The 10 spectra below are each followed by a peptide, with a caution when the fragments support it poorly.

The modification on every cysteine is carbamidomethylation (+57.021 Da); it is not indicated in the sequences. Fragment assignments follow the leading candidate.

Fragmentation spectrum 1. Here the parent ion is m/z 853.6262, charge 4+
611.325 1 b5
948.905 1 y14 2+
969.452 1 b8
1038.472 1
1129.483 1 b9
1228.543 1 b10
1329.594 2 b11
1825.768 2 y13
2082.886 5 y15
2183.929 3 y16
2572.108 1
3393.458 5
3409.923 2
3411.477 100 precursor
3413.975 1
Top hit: QRPQTWGDCVTWACHHWHTQYCNNIR, 0.90
Bond coverage: 7 of 25
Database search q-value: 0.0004
Protein: Ubiquitin-like modifier-activating enzyme 1 (Uba1, Q02053)
Position in protein: 698-723

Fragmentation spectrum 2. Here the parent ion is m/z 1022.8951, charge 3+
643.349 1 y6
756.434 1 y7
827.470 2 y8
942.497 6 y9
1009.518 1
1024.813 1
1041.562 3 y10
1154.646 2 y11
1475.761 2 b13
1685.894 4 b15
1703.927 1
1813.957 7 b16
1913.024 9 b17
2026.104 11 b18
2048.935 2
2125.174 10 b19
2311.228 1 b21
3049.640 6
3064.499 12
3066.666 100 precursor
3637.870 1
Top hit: HAFEIIHLLTGENPLQVLVN(+0.98)AIINSGPR, 0.90
Bond coverage: 9 of 27
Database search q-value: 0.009
Protein: Small ribosomal subunit protein uS7 (Rps5, P97461)
Position in protein: 95-122

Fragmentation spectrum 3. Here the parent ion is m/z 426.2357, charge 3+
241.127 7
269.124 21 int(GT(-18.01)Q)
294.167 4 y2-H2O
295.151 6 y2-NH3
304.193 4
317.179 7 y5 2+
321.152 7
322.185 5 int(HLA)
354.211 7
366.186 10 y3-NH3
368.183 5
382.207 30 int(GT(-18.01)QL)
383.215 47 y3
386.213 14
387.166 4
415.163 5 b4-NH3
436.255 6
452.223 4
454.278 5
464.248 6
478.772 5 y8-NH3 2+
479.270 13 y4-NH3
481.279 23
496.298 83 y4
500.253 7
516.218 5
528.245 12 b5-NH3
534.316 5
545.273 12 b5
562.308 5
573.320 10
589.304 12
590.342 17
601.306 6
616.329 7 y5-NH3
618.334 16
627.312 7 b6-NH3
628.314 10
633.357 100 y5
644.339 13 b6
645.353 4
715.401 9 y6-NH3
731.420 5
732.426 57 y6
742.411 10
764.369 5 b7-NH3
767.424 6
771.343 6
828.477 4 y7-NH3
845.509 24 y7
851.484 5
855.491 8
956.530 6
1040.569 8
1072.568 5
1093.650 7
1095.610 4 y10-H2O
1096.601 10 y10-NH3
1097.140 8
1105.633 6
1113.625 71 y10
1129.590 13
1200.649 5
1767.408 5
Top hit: YGT(-18.01)QLVHLAHR, 0.85
Bond coverage: 6 of 10
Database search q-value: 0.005
Protein: DNA replication licensing factor MCM7 (Mcm7, Q61881)
Position in protein: 33-43

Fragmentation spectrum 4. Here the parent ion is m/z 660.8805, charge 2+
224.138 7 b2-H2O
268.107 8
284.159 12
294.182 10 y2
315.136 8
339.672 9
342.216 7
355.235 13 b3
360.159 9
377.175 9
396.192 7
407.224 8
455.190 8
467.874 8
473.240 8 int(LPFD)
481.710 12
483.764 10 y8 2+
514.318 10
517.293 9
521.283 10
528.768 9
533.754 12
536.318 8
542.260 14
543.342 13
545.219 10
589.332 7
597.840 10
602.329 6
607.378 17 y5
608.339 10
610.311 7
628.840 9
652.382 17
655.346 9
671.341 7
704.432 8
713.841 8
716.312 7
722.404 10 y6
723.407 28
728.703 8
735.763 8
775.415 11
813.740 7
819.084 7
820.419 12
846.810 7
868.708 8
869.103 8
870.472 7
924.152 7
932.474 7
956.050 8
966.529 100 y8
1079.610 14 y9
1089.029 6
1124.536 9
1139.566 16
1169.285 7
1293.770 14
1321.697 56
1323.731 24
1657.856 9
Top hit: QLLPFDLSIFK, 0.99
Bond coverage: 5 of 10
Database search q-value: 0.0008
Protein: Nischarin (Nisch, Q80TM9)
Position in protein: 208-218

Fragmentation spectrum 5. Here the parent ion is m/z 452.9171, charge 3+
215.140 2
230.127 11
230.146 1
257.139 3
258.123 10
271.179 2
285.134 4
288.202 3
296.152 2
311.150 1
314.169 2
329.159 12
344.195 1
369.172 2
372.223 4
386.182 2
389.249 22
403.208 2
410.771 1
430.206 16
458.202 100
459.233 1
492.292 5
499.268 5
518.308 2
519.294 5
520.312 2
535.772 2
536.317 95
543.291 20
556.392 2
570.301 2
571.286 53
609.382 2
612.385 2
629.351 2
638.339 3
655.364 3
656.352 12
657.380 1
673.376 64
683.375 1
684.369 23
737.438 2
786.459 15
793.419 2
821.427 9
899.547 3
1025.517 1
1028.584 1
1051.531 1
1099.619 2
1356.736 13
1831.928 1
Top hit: no peptide assigned

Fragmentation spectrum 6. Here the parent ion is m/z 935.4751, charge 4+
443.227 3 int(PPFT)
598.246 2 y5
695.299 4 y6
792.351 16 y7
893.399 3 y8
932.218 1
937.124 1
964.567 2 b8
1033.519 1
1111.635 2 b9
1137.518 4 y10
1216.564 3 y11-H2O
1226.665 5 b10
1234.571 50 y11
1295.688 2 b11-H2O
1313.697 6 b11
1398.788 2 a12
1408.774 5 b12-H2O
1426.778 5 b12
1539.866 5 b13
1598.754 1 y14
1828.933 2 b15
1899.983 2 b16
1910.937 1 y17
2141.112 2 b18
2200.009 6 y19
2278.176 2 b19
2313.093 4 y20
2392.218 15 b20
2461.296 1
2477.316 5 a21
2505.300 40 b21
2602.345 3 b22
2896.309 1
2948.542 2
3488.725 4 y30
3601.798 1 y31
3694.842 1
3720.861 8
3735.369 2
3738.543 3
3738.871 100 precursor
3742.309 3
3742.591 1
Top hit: HILRPYLAFDSILCEALQHNLPPFTPPPHTED, 0.99
Bond coverage: 19 of 31
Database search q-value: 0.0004
Protein: Nuclear cap-binding protein subunit 1 (Ncbp1, Q3UYV9)
Position in protein: 248-279

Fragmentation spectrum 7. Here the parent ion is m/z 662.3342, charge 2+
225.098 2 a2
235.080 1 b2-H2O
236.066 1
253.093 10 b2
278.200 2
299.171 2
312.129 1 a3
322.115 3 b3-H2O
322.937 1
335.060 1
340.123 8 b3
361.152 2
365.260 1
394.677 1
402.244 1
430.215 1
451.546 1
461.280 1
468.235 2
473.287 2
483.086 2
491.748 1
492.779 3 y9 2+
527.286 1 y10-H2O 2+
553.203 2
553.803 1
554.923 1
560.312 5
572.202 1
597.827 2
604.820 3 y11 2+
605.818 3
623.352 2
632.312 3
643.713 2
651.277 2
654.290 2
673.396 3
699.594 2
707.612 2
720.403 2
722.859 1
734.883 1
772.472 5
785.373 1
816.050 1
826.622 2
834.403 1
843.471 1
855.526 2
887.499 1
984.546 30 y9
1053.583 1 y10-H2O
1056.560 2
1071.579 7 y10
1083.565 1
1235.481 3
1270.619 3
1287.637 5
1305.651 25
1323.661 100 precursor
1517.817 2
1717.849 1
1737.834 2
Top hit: DHSHGLAAFRGR, 0.45

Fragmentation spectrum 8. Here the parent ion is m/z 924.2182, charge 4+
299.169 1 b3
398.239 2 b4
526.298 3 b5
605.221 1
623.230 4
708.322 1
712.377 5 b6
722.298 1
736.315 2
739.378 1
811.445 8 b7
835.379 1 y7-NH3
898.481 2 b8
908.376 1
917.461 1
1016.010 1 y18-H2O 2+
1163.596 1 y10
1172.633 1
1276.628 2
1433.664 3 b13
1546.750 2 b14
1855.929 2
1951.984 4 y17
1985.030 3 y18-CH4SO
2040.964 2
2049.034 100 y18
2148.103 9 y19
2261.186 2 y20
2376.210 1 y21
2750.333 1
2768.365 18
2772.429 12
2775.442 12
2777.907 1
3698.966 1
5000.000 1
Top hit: AQVVQWVSFADSDIVPPASTWVFPTLGIM(+15.99)HHNK, 0.90
Bond coverage: 12 of 32
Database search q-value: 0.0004
Protein: Elongation factor 1-gamma (Eef1g, Q9D8N0)
Position in protein: 93-125

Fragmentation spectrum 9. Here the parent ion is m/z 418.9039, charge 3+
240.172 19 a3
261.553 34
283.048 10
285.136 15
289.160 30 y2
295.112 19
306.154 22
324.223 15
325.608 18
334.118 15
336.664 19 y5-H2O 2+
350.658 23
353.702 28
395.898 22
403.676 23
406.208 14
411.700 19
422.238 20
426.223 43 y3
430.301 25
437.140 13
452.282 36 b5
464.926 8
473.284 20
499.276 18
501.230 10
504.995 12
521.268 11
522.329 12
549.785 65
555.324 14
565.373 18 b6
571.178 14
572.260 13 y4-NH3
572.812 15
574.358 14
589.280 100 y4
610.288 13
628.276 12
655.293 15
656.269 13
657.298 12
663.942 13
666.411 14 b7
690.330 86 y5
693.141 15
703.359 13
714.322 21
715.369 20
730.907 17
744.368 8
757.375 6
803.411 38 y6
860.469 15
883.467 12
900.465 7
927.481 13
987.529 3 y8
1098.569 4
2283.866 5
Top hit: ALT(-18.01)AIITYHNR, 0.85
Bond coverage: 6 of 10
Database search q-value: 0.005
Protein: Glycerol-3-phosphate acyltransferase 4 (Gpat4, Q8K2C8)
Position in protein: 224-234

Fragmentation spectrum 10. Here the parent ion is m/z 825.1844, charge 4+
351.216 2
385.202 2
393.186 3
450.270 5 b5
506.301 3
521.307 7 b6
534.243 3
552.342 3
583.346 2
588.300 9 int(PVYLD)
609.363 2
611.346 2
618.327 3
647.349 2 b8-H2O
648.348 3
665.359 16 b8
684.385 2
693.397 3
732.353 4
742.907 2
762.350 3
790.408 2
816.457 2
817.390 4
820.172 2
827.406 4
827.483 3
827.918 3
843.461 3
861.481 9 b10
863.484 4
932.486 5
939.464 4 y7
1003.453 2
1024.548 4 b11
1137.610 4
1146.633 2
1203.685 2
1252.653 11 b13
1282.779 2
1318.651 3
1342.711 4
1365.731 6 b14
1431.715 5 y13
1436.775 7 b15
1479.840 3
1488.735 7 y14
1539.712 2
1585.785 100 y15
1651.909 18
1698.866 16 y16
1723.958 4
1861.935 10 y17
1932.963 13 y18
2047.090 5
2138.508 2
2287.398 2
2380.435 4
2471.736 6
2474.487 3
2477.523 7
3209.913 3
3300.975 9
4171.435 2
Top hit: PAPLAAGSPVYLDLAYLPGGGAGHLDQNFFLR, 0.90
Bond coverage: 13 of 31
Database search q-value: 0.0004
Protein: Microtubule-associated protein 1S (Map1s, Q8C052)
Position in protein: 853-884

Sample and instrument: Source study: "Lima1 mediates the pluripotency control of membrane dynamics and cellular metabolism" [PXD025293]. The biological source of the sample is Mus musculus. The digest was prepared with trypsin. The data come from timsTOF Pro. Note that fragments of known charge are reported as if singly charged.